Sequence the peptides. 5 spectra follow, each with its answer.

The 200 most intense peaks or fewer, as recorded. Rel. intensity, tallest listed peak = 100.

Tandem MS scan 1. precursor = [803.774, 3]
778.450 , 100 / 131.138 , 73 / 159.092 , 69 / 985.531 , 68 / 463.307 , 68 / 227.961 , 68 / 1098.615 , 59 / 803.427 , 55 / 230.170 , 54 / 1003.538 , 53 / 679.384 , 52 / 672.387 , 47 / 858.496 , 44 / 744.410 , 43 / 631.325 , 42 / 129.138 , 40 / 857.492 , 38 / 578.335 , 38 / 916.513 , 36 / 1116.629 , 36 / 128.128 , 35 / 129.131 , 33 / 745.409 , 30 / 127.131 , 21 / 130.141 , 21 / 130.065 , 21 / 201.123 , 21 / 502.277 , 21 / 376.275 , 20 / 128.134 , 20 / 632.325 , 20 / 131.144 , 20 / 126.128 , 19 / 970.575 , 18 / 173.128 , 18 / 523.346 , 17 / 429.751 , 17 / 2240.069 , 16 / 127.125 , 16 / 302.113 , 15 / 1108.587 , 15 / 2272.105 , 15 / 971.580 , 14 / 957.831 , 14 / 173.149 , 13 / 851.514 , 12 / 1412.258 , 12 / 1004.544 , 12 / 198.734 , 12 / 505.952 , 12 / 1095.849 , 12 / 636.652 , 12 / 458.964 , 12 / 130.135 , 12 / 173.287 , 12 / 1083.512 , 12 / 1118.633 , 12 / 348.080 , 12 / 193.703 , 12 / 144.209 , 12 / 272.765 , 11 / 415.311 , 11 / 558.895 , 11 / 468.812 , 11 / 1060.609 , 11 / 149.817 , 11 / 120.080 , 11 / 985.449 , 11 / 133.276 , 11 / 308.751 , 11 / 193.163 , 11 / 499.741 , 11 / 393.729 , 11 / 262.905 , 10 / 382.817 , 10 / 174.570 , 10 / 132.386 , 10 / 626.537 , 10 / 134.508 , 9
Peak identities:
376.28: y_1
463.31: y_2
578.34: y_3
679.38: y_4
778.45: y_5
672.39: b_4
916.51: b_6
1003.54: b_7
1116.63: b_8
985.53: b_7-H2O
1098.62: b_8-H2O
173.13: internal-IS-CO
201.12: internal-IS
302.11: internal-WD
159.09: imm(W)
230.17: cleaved tag
126.13: reporter ion
127.13: reporter ion
127.13: reporter ion
128.13: reporter ion
128.13: reporter ion
129.13: reporter ion
129.14: reporter ion
130.14: reporter ion
130.14: reporter ion
131.14: reporter ion
131.14: reporter ion
1004.54: b_7+i
Top candidate: [+229.1629]-IQNSMISIWDTIVTDSK[+229.1629] (99%)

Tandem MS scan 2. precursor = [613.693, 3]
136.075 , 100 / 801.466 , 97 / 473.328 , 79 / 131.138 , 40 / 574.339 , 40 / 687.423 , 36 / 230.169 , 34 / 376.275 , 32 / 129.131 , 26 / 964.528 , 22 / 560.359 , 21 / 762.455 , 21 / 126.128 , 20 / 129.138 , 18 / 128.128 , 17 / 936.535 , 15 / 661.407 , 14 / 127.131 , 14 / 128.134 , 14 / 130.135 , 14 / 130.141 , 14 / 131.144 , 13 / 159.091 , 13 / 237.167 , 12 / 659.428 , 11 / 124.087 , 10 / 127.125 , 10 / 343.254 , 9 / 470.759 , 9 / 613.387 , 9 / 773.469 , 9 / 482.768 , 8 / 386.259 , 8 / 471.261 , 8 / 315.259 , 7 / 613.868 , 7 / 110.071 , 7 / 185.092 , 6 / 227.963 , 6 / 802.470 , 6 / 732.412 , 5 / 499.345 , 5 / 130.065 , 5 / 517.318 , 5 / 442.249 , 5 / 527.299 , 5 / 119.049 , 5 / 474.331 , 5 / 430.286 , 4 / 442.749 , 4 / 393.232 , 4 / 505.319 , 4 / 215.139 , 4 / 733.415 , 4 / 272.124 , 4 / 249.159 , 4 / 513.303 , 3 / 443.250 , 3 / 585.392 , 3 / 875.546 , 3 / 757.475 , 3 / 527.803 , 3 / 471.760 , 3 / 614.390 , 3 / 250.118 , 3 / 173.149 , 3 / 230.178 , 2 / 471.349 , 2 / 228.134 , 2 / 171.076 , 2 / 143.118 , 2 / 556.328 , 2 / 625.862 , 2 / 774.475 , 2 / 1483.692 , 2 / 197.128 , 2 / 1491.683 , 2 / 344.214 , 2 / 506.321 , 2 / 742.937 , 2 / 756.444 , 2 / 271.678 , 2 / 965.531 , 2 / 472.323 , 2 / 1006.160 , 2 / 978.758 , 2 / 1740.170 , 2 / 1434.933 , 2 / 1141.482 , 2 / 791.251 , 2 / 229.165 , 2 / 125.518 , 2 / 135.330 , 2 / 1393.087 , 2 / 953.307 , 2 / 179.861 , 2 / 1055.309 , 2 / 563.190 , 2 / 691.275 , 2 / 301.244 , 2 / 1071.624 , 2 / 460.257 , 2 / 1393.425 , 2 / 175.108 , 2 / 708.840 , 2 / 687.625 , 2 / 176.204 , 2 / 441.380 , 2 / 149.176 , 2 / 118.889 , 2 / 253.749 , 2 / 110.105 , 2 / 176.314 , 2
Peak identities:
376.28: y_1
473.33: y_2
237.17: y_2(2+)
560.36: y_3
661.41: y_4
762.46: y_5
875.55: y_6
343.25: b_1
430.29: b_2
517.32: b_3
574.34: b_4
687.42: b_5
801.47: b_6
964.53: b_7
271.68: y_3-H2O(2+)
556.33: b_4-H2O
315.26: a_1
659.43: a_5
773.47: a_6
936.54: a_7
185.09: internal-SP
197.13: internal-LT-H2O
215.14: internal-LT
228.13: internal-LN
136.08: imm(Y)
230.17: cleaved tag
126.13: reporter ion
127.13: reporter ion
127.13: reporter ion
128.13: reporter ion
128.13: reporter ion
129.13: reporter ion
129.14: reporter ion
130.14: reporter ion
130.14: reporter ion
131.14: reporter ion
131.14: reporter ion
474.33: y_2+i
774.48: a_6+i
802.47: b_6+i
965.53: b_7+i
Top candidate: [+229.1629]-ISSGLNYLTTSPK[+229.1629] (99%)

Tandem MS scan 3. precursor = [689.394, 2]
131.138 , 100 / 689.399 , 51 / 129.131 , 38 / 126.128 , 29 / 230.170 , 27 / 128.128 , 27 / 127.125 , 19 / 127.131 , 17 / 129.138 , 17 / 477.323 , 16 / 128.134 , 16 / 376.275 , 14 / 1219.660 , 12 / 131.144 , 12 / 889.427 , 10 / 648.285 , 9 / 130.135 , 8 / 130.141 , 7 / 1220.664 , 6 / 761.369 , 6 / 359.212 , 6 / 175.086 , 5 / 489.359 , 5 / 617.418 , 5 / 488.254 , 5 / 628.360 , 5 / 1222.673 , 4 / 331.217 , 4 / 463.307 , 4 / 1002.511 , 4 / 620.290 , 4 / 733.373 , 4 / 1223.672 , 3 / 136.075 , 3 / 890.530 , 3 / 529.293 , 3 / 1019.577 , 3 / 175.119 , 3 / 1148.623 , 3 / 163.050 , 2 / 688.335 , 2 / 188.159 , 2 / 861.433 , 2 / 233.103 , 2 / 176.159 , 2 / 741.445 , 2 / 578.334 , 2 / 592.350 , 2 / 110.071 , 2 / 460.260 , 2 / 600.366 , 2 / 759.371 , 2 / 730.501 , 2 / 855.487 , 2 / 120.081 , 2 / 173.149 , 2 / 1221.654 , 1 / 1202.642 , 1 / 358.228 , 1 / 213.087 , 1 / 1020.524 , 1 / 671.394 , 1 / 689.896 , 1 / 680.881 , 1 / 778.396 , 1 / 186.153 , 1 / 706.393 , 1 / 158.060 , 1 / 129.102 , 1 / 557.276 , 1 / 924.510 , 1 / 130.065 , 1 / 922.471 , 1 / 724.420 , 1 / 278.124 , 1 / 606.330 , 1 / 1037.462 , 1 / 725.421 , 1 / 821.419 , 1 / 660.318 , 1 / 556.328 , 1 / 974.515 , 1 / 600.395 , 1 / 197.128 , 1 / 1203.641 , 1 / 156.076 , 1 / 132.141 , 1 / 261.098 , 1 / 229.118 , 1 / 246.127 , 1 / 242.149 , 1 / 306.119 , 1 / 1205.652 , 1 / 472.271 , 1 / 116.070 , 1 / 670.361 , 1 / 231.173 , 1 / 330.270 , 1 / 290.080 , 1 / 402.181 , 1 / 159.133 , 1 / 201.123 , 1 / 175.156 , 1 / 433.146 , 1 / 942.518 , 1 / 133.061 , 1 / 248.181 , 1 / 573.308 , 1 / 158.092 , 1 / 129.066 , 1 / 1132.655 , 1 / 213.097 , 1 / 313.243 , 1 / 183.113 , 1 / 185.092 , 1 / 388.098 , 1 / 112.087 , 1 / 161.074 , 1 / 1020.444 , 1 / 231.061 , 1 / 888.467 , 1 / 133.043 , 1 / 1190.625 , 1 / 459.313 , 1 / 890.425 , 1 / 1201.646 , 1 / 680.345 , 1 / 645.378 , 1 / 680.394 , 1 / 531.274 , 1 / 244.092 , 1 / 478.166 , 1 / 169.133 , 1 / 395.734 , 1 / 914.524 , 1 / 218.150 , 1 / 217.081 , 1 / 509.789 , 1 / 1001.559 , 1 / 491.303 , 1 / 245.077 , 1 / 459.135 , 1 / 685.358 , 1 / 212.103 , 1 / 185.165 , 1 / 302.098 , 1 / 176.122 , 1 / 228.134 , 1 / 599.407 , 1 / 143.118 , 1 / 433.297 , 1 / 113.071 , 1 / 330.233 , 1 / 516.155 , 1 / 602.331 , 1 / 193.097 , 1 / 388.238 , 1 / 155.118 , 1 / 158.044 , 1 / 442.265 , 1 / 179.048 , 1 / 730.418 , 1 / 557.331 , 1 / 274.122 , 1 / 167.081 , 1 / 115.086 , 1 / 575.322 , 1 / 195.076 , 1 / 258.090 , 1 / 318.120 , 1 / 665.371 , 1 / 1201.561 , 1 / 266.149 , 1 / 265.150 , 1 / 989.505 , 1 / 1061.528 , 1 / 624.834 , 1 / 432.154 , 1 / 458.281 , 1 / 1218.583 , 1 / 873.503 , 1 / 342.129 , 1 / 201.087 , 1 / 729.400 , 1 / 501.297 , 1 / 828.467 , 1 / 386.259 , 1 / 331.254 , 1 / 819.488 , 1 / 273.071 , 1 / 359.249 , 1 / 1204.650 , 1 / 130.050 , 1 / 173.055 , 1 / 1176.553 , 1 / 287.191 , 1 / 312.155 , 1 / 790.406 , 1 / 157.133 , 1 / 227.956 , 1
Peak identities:
376.28: y_1
489.36: y_2
617.42: y_3
730.50: y_4
890.53: y_5
1019.58: y_6
359.21: b_1
488.25: b_2
648.29: b_3
761.37: b_4
889.43: b_5
1002.51: b_6
359.25: y_1-NH3
599.41: y_3-H2O
600.40: y_3-NH3
873.50: y_5-NH3
1001.56: y_6-H2O
331.22: a_1
460.26: a_2
620.29: a_3
733.37: a_4
861.43: a_5
974.52: a_6
680.39: precursor-H2O(2+)
680.88: precursor-NH3(2+)
402.18: internal-C[+57.0215]IQ
133.04: imm(C(cam))
230.17: cleaved tag
126.13: reporter ion
127.13: reporter ion
127.13: reporter ion
128.13: reporter ion
128.13: reporter ion
129.13: reporter ion
129.14: reporter ion
130.14: reporter ion
130.14: reporter ion
131.14: reporter ion
131.14: reporter ion
132.14: reporter ion+i
231.17: cleaved tag+i
890.43: b_5+i
Top candidate: [+229.1629]-EEC[+57.0215]IQLK[+229.1629] (99%)

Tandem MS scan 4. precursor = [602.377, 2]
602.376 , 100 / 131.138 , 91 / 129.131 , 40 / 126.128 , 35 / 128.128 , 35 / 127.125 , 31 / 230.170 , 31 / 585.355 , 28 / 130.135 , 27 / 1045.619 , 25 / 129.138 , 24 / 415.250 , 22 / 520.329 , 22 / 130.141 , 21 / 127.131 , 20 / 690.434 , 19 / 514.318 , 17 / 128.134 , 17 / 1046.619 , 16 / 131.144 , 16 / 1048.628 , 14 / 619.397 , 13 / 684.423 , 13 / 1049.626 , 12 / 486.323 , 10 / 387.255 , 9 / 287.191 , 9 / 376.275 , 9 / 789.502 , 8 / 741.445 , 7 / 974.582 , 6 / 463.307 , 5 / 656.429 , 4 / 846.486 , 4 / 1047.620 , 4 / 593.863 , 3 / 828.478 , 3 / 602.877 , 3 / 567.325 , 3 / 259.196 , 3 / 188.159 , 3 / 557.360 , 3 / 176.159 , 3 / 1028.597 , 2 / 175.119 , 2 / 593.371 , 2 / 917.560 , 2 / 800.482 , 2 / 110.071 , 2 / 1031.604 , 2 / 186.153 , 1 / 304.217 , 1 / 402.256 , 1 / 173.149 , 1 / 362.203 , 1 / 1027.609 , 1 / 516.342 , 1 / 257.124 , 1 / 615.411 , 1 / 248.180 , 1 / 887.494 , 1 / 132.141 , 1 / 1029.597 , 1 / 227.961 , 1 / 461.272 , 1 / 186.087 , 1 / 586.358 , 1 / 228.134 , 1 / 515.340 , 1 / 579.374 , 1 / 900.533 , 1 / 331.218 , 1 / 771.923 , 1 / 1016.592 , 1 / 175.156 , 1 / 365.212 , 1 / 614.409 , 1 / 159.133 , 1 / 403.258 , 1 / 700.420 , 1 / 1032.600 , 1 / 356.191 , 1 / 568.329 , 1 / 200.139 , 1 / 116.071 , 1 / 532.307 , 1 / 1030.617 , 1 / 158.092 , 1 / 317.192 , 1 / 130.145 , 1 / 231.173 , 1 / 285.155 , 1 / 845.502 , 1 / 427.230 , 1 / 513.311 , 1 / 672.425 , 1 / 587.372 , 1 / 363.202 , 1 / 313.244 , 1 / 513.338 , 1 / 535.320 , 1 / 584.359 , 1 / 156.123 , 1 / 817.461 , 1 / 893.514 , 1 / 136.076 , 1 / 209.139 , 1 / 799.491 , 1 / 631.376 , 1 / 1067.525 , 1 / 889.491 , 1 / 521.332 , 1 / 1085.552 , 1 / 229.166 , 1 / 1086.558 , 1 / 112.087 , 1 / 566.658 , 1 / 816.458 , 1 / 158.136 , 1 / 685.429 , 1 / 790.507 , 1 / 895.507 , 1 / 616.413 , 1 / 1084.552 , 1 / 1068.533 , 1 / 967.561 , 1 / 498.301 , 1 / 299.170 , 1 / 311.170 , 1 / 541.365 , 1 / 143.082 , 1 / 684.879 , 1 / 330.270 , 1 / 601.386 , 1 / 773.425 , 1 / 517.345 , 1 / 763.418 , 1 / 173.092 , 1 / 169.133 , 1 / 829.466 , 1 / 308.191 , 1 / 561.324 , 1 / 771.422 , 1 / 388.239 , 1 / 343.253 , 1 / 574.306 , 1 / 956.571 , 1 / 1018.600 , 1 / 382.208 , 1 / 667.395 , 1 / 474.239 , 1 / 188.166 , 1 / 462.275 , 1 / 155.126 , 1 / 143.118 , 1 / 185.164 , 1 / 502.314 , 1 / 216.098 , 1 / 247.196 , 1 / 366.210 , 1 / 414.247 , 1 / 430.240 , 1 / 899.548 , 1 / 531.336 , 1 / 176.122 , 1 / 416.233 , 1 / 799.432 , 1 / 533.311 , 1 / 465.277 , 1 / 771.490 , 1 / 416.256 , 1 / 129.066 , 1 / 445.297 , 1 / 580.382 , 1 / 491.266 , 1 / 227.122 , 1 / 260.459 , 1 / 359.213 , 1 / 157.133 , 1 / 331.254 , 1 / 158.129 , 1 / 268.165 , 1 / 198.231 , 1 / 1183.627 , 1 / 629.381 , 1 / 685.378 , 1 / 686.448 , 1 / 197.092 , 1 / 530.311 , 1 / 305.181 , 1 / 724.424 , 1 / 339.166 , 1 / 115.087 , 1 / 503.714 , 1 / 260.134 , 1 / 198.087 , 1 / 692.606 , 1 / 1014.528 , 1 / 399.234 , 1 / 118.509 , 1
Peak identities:
376.28: y_1
463.31: y_2
520.33: y_3
619.40: y_4
690.43: y_5
789.50: y_6
917.56: y_7
287.19: b_1
415.25: b_2
514.32: b_3
585.36: b_4
684.42: b_5
741.45: b_6
828.48: b_7
445.30: y_2-H2O
502.31: y_3-H2O
601.39: y_4-H2O
672.43: y_5-H2O
771.49: y_6-H2O
899.55: y_7-H2O
900.53: y_7-NH3
667.40: b_5-NH3
724.42: b_6-NH3
259.20: a_1
387.26: a_2
486.32: a_3
557.36: a_4
656.43: a_5
800.48: a_7
593.37: precursor-H2O(2+)
593.86: precursor-NH3(2+)
602.38: precursor(2+)
200.14: internal-QV-CO
228.13: internal-QV
299.17: internal-QVA
230.17: cleaved tag
126.13: reporter ion
127.13: reporter ion
127.13: reporter ion
128.13: reporter ion
128.13: reporter ion
129.13: reporter ion
129.14: reporter ion
130.14: reporter ion
130.14: reporter ion
130.15: reporter ion
131.14: reporter ion
131.14: reporter ion
132.14: reporter ion+i
231.17: cleaved tag+i
416.26: b_2+i
521.33: y_3+i
586.36: b_4+i
602.88: precursor(2+)+i
685.43: b_5+i
790.51: y_6+i
Top candidate: [+229.1629]-GQVAVGSK[+229.1629] (99%)

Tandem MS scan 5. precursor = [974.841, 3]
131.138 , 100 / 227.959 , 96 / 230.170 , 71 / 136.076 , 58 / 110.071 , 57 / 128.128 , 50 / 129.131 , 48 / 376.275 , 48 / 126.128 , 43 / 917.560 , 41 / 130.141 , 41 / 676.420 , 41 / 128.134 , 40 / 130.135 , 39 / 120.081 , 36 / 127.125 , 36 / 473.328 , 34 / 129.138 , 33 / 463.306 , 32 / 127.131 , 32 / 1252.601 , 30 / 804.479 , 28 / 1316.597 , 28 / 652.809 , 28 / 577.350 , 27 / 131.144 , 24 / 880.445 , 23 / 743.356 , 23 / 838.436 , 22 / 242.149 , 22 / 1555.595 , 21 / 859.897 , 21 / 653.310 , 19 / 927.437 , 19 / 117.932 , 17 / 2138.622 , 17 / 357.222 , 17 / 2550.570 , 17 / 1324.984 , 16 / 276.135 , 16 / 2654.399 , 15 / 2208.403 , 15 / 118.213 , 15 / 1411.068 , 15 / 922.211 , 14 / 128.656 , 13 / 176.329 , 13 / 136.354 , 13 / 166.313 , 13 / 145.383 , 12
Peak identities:
376.28: y_1
463.31: y_2
577.35: y_3
676.42: y_4
804.48: y_5
917.56: y_6
838.44: b_6
1316.60: b_10
1252.60: b_10-CH4SO
242.15: internal-GIA
120.08: imm(F)
136.08: imm(Y)
230.17: cleaved tag
126.13: reporter ion
127.13: reporter ion
127.13: reporter ion
128.13: reporter ion
128.13: reporter ion
129.13: reporter ion
129.14: reporter ion
130.14: reporter ion
130.14: reporter ion
131.14: reporter ion
131.14: reporter ion
Top candidate: [+229.1629]-GYM[+15.9949]GIATDFDLQGDYILQVNSK[+229.1629] (90%)

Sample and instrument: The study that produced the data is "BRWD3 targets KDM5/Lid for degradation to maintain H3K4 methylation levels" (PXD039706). The origin of the sample is Drosophila melanogaster. The sample: material: embryos; time: 18-24 h after egg laying; extract: anti-HA immunoprecipitation; mixed conditions: BRWD3-HA IP and Oregon-R control IP, 3 replicates each. Proteins were subjected to digestion with trypsin. How were the spectra acquired? On Orbitrap Fusion, using HCD.